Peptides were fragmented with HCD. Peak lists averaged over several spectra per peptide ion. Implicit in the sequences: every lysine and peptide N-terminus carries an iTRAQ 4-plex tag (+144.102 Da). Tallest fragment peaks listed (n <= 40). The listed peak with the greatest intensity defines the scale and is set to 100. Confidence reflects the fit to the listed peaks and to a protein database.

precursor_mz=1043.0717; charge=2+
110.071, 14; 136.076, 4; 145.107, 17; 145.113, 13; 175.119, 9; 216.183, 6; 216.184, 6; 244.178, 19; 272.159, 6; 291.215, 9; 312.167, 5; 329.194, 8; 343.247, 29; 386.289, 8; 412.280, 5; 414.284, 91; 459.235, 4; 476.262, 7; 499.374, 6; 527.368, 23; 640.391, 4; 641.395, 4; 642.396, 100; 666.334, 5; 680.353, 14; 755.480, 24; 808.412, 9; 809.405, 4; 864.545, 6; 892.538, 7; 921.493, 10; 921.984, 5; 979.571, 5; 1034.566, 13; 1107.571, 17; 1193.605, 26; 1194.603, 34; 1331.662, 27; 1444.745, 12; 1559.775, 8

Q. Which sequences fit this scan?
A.
- VVAIDLHSGQIQGFFGPR: 99%

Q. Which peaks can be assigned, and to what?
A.
110.07,H immonium
145.11,whole tag
175.12,y1
216.18,a1
244.18,b1
312.17,y3-NH3
329.19,y3
343.25,b2
386.29,a3
414.28,b3
459.24,y4-NH3
476.26,y4
499.37,a4
527.37,b4
642.40,b5
680.35,y6
755.48,b6
808.41,y7
809.41,y7 13C
864.55,a7
892.54,b7
921.49,y8
979.57,b8
1034.57,p-NH3^2
1193.61,y11
1194.60,y11 13C

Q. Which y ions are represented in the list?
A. y1, y3, y4, y6, y7, y8 and y11.